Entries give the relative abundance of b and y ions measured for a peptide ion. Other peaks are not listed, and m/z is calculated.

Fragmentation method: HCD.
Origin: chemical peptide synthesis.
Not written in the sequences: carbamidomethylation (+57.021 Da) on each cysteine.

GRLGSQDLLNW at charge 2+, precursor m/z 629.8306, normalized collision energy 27
(205.0972, 33) y(1)
(214.1299, 2) b(2)
(319.1401, 51) y(2)
(357.6801, 5) b(7)(2+)
(384.2354, 1) b(4)
(414.2221, 15) b(8)(2+)
(432.2242, 4) y(3)
(470.7642, 9) b(9)(2+)
(471.2674, 4) b(5)
(527.7856, 6) b(10)(2+)
(599.3260, 7) b(6)
(714.3529, 27) b(7)
(827.4370, 51) b(8)
(940.5211, 100) b(9)
(1054.5640, 60) b(10)

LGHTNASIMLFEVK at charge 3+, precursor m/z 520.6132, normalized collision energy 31
(147.1128, 24) y(1)
(171.1128, 1) b(2)
(246.1812, 34) y(2)
(297.6534, 3) b(6)(2+)
(308.1717, 2) b(3)
(341.1694, 9) b(7)(2+)
(375.2238, 13) y(3)
(383.7120, 11) y(6)(2+)
(409.2194, 6) b(4)
(522.2922, 64) y(4)
(594.2994, 20) b(6)
(635.3763, 85) y(5)
(681.3315, 55) b(7)
(766.4167, 100) y(6)
(794.4155, 34) b(8)
(879.5009, 23) y(7)
(925.4560, 13) b(9)
(966.5328, 3) y(8)

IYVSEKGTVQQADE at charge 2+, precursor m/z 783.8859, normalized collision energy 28
(148.0604, 21) y(1)
(263.0874, 33) y(2)
(277.1547, 100) b(2)
(334.1245, 15) y(3)
(376.2231, 18) b(3)
(462.1831, 18) y(4)
(463.2551, 4) b(4)
(553.2980, 7) b(10)(2+)
(590.2416, 13) y(5)
(592.2977, 4) b(5)
(617.3273, 13) b(11)(2+)
(645.8123, 2) y(12)(2+)
(652.8459, 9) b(12)(2+)
(689.3101, 1) y(6)
(710.3594, 3) b(13)(2+)
(720.3926, 3) b(6)
(777.4141, 4) b(7)
(847.3792, 2) y(8)
(878.4618, 10) b(8)
(975.4742, 8) y(9)
(977.5302, 20) b(9)
(1104.5167, 4) y(10)
(1105.5887, 20) b(10)
(1191.5488, 27) y(11)
(1233.6473, 9) b(11)
(1290.6172, 25) y(12)
(1304.6844, 4) b(12)
(1419.7114, 1) b(13)
(1453.6805, 3) y(13)

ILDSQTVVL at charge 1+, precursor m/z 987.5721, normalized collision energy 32
(227.1754, 73) b(2)
(231.1703, 11) y(2)
(342.2024, 100) b(3)
(429.2344, 44) b(4)
(557.2930, 48) b(5)
(658.3406, 84) b(6)
(757.4091, 47) b(7)
(856.4775, 12) b(8)

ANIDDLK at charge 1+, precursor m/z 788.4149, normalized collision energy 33
(147.1128, 33) y(1)
(186.0873, 100) b(2)
(260.1969, 78) y(2)
(299.1714, 31) b(3)
(375.2238, 47) y(3)
(414.1983, 16) b(4)
(490.2508, 52) y(4)
(529.2253, 55) b(5)
(603.3348, 29) y(5)
(642.3093, 10) b(6)
(717.3777, 12) y(6)

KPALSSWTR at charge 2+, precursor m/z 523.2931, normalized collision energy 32
(175.1190, 6) y(1)
(226.1550, 9) b(2)
(297.1921, 3) b(3)
(410.2762, 3) b(4)
(459.2456, 38) y(8)(2+)
(462.2459, 2) y(3)
(549.2780, 7) y(4)
(636.3100, 27) y(5)
(749.3940, 30) y(6)
(820.4312, 46) y(7)
(917.4839, 100) y(8)

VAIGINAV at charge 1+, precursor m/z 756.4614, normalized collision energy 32
(171.1128, 22) b(2)
(189.1234, 7) y(2)
(284.1969, 16) b(3)
(303.1663, 23) y(3)
(341.2183, 100) b(4)
(416.2504, 6) y(4)
(454.3024, 25) b(5)
(473.2718, 5) y(5)
(568.3453, 22) b(6)
(586.3559, 11) y(6)
(639.3824, 38) b(7)

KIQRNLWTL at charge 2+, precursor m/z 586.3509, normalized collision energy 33
(132.1019, 20) y(1)
(233.1496, 82) y(2)
(242.1863, 6) b(2)
(320.6981, 4) b(5)(2+)
(377.2401, 24) b(6)(2+)
(419.2289, 6) y(3)
(470.2798, 62) b(7)(2+)
(520.8036, 67) b(8)(2+)
(526.3460, 10) b(4)
(640.3889, 21) b(5)
(753.4730, 68) b(6)
(802.4570, 17) y(6)
(930.5156, 100) y(7)
(939.5523, 75) b(7)
(1040.6000, 9) b(8)
(1043.5996, 64) y(8)

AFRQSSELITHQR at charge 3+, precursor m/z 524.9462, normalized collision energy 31
(175.1190, 8) y(1)
(220.6219, 10) y(3)(2+)
(271.1457, 19) y(4)(2+)
(303.1775, 12) y(2)
(327.6877, 11) y(5)(2+)
(375.2139, 4) b(3)
(384.2298, 7) y(6)(2+)
(403.6932, 9) b(7)(2+)
(440.2365, 31) y(3)
(460.2352, 6) b(8)(2+)
(503.2725, 2) b(4)
(516.7773, 2) b(9)(2+)
(541.2841, 100) y(4)
(567.3011, 3) b(10)(2+)
(590.3045, 4) b(5)
(654.3682, 46) y(5)
(677.3365, 9) b(6)
(677.8629, 3) y(11)(2+)
(751.3972, 2) y(12)(2+)
(767.4523, 12) y(6)
(806.3792, 68) b(7)
(896.4948, 3) y(7)
(919.4632, 48) b(8)
(1032.5472, 6) b(9)
(1133.5950, 3) b(10)

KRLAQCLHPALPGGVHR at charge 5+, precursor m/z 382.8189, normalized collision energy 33
(156.5926, 32) y(2)(2+)
(175.1190, 54) y(1)
(206.1268, 6) y(3)(2+)
(208.1188, 2) y(6)(3+)
(234.6375, 6) y(4)(2+)
(235.1659, 4) b(4)(2+)
(263.1483, 4) y(5)(2+)
(285.2033, 2) b(2)
(299.1952, 4) b(5)(2+)
(301.8435, 25) y(9)(3+)
(311.6746, 98) y(6)(2+)
(312.1779, 100) y(2)
(336.5238, 3) b(8)(3+)
(368.2166, 6) y(7)(2+)
(368.8747, 3) b(9)(3+)
(379.2105, 4) b(6)(2+)
(392.5537, 11) b(10)(3+)
(411.2463, 9) y(3)
(430.2484, 3) b(11)(3+)
(435.7525, 2) b(7)(2+)
(468.2677, 16) y(4)
(469.3245, 2) b(4)
(504.2820, 26) b(8)(2+)
(525.2892, 43) y(5)
(552.8084, 3) b(9)(2+)
(588.3270, 13) b(10)(2+)
(597.3831, 2) b(5)
(622.3420, 40) y(6)
(644.8690, 12) b(11)(2+)
(735.4260, 3) y(7)
(806.4631, 3) y(8)
(870.4978, 3) b(7)
(903.5159, 2) y(9)
(1007.5567, 1) b(8)

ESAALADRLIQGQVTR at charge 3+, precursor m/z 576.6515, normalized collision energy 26
(217.0819, 3) b(2)
(276.1666, 2) y(2)
(288.1190, 4) b(3)
(344.6905, 2) y(6)(2+)
(359.1561, 4) b(4)
(375.2350, 2) y(3)
(503.2936, 2) y(4)
(535.8251, 5) y(9)(2+)
(560.3151, 15) y(5)
(584.8196, 2) b(11)(2+)
(593.3386, 19) y(10)(2+)
(628.8571, 100) y(11)(2+)
(685.3992, 63) y(12)(2+)
(688.3737, 20) y(6)
(720.9177, 29) y(13)(2+)
(756.4363, 27) y(14)(2+)
(799.9523, 6) y(15)(2+)
(801.4577, 2) y(7)
(927.4894, 2) b(9)

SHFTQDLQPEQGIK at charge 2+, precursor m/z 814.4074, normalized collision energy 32
(147.1128, 18) y(1)
(225.0982, 100) b(2)
(317.2183, 9) y(3)
(372.1666, 40) b(3)
(445.2769, 12) y(4)
(473.2143, 8) b(4)
(601.2729, 6) b(5)
(671.3723, 73) y(6)
(716.2998, 14) b(6)
(770.8914, 6) y(13)(2+)
(799.4308, 2) y(7)
(829.3839, 14) b(7)
(912.5149, 11) y(8)
(957.4424, 20) b(8)
(1027.5419, 13) y(9)
(1155.6005, 7) y(10)
(1183.5378, 7) b(10)
(1256.6481, 27) y(11)
(1311.5964, 2) b(11)
(1368.6179, 2) b(12)
(1403.7166, 28) y(12)

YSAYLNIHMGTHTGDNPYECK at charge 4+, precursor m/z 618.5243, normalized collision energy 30
(147.1128, 16) y(1)
(251.1026, 52) b(2)
(307.1435, 64) y(2)
(322.1397, 40) b(3)
(348.6547, 13) y(5)(2+)
(436.1860, 18) y(3)
(542.2242, 5) y(9)(2+)
(549.5610, 9) y(14)(3+)
(587.2557, 11) y(15)(3+)
(598.2871, 3) b(5)
(599.2494, 11) y(4)
(610.7537, 10) y(10)(2+)
(625.2700, 22) y(16)(3+)
(662.9647, 48) y(17)(3+)
(689.7883, 16) y(12)(2+)
(696.3021, 44) y(5)
(717.3192, 63) y(18)(3+)
(740.9982, 54) y(19)(3+)
(755.3085, 31) y(13)(2+)
(770.0089, 46) y(20)(3+)
(810.3451, 29) y(6)
(823.8380, 100) y(14)(2+)
(880.3799, 38) y(15)(2+)
(888.3939, 10) b(16)(2+)
(925.3720, 8) y(7)
(937.4014, 82) y(16)(2+)
(982.3935, 32) y(8)
(993.9435, 60) y(17)(2+)
(1075.4751, 24) y(18)(2+)
(1083.4412, 28) y(9)
(1220.5001, 3) y(10)
(1378.5692, 11) y(12)
(1509.6097, 5) y(13)

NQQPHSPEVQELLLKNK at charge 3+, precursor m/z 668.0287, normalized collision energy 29
(147.1128, 18) y(1)
(243.1088, 64) b(2)
(261.1557, 32) y(2)
(364.7551, 8) y(6)(2+)
(371.1674, 39) b(3)
(389.2507, 23) y(3)
(459.7068, 10) b(8)(2+)
(493.3057, 7) y(8)(2+)
(502.3347, 31) y(4)
(509.2411, 9) b(9)(2+)
(542.8398, 7) y(9)(2+)
(573.2703, 9) b(10)(2+)
(615.4188, 38) y(5)
(637.7916, 25) b(11)(2+)
(655.8876, 14) y(11)(2+)
(692.3110, 8) b(6)
(694.3337, 6) b(12)(2+)
(699.4036, 14) y(12)(2+)
(728.5029, 29) y(6)
(750.8757, 6) b(13)(2+)
(767.9330, 17) y(13)(2+)
(816.4594, 100) y(14)(2+)
(857.5455, 29) y(7)
(880.4887, 5) y(15)(2+)
(918.4064, 20) b(8)
(985.6041, 14) y(8)
(1017.4749, 21) b(9)
(1310.7678, 12) y(11)
(1397.7998, 12) y(12)